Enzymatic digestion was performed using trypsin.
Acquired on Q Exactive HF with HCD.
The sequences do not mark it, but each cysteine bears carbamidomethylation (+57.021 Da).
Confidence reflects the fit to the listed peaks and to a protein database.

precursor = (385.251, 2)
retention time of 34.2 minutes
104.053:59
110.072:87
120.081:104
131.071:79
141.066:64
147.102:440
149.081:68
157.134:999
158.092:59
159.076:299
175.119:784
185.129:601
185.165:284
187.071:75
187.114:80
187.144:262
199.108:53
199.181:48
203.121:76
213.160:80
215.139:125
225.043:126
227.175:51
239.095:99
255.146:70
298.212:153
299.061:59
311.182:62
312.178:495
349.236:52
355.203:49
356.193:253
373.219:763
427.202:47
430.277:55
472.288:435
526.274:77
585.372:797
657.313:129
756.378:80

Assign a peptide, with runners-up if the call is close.
ALLVPTR
Confidence in the match: 95%

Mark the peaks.
y1 175.119, y3 373.219, y4 472.288, y5 585.372, b2 185.129, b3 298.212, y1-NH3 158.092, y3-NH3 356.193, a2 157.134, internal-LV-CO 185.165, internal-PT 199.108, internal-LL-CO 199.181, internal-LV 213.160, internal-LL 227.175

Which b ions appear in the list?
b2 and b3.